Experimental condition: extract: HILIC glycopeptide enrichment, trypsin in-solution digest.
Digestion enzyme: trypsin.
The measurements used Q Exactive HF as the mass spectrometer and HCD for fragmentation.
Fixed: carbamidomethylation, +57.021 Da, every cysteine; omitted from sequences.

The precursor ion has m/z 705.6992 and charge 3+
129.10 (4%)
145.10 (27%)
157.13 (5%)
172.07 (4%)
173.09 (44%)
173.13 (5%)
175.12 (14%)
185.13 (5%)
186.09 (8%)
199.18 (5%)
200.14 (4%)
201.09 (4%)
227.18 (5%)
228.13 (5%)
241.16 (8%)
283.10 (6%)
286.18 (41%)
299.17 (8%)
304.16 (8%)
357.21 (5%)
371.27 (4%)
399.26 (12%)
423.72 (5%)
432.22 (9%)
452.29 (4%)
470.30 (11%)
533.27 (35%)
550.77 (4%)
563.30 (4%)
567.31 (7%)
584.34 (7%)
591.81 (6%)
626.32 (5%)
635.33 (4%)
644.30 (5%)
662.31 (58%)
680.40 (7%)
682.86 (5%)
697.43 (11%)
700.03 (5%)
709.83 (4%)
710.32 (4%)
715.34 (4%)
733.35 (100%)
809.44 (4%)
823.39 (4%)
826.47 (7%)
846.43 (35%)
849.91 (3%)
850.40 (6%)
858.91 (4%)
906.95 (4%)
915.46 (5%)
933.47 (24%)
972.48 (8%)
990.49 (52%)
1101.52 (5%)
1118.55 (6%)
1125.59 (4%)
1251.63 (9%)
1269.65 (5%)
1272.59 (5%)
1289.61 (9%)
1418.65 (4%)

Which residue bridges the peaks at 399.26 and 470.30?
They sit 71.04 apart, and that matches alanine (A) (residue mass 71.04).

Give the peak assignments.
175.12 (y1), 304.16 (y2), 432.22 (y3), 533.27 (y4), 662.31 (y5), 733.35 (y6), 846.43 (y7), 423.72 (y7 2+), 933.47 (y8), 990.49 (y9), 1118.55 (y10), 1289.61 (y12), 1418.65 (y13), 709.83 (y13 2+), 823.39 (y15 2+), 858.91 (y16 2+), 915.46 (y17 2+), 173.09 (b2), 286.18 (b3), 399.26 (b4), 470.30 (b5), 584.34 (b6), 697.43 (b7), 826.47 (b8), 1125.59 (b11), 1269.65 (b13), 644.30 (y5-H2O), 715.34 (y6-H2O), 972.48 (y9-H2O), 1101.52 (y10-NH3), 550.77 (y10-H2O 2+), 1272.59 (y12-NH3), 849.91 (y16-H2O 2+), 850.40 (y16-NH3 2+), 906.95 (y17-NH3 2+), 452.29 (b5-H2O), 567.31 (b6-NH3), 680.40 (b7-NH3), 809.44 (b8-NH3), 1251.63 (b13-H2O), 145.10 (a2), 371.27 (a4), 700.03 (prec-NH3 3+), 157.13 (internal AL-CO), 172.07 (internal GN), 185.13 (internal AL), 186.09 (internal AN), 199.18 (internal LL-CO), 200.14 (internal NL-CO), 201.09 (internal AE), 227.18 (internal LL), 228.13 (internal NL), 299.17 (internal LAN), 710.32 (y13 2+ M+1)

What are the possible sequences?
1. TALLANLEGNQGSLAETQER - 0.99